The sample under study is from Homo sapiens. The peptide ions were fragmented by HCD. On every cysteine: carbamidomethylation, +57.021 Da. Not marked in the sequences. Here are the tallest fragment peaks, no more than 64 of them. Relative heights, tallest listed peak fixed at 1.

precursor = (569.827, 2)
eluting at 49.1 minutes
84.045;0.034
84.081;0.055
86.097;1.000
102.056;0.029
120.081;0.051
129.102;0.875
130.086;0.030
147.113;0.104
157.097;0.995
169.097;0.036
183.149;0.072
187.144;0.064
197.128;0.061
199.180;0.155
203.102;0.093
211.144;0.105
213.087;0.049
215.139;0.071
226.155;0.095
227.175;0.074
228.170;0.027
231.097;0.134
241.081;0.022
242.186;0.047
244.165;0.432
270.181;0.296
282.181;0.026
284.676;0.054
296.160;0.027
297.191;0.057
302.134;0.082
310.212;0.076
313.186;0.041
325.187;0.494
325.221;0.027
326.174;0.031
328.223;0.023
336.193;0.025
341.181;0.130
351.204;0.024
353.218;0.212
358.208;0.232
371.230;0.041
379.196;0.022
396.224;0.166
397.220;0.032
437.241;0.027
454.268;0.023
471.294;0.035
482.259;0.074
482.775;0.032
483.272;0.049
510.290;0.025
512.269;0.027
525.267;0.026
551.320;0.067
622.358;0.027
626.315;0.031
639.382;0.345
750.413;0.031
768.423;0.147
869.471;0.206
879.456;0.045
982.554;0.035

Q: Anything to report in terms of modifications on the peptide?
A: Yes, list carbamylation on the N-terminus.

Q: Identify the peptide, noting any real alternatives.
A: (+43.01)-LLTEAPLNPK
Est. probability: 0.99
Could also be: none

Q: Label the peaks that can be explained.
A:
- 147.113: y1
- 244.165: y2
- 358.208: y3
- 471.294: y4
- 284.676: y5++
- 639.382: y6
- 768.423: y7
- 869.471: y8
- 982.554: y9
- 157.097: b1
- 270.181: b2
- 371.230: b3
- 130.086: y1-NH3
- 226.155: y2-H2O
- 341.181: y3-NH3
- 454.268: y4-NH3
- 551.320: y5-NH3
- 622.358: y6-NH3
- 750.413: y7-H2O
- 482.775: y9-H2O++
- 483.272: y9-NH3++
- 353.218: b3-H2O
- 482.259: b4-H2O
- 129.102: a1
- 242.186: a2
- 169.097: internal AP
- 183.149: internal PL-CO
- 187.144: internal LT-CO
- 197.128: internal LT-H2O
- 203.102: internal TE-CO
- 211.144: internal PL
- 213.087: internal TE-H2O
- 215.139: internal LT
- 231.097: internal TE
- 282.181: internal APL
- 302.134: internal TEA
- 325.187: internal PLN
- 396.224: internal APLN
- 84.045: Imm-E-H2O
- 84.081: Imm-K-NH3
- 86.097: Imm-L/I
- 102.056: Imm-E

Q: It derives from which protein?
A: Actin, cytoplasmic 2 (ACTG1, P63261), residues 104 to 113 (shared; other genes: 10).

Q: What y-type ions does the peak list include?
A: y1, y2, y3, y4, y5, y6, y7, y8 and y9.

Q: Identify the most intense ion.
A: The ion at m/z 86.097 is Imm-L/I, corresponding to the immonium ion of leucine or isoleucine.

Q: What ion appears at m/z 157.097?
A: The ion b1 accounts for m/z 157.097: the first residue (L), charge 1+.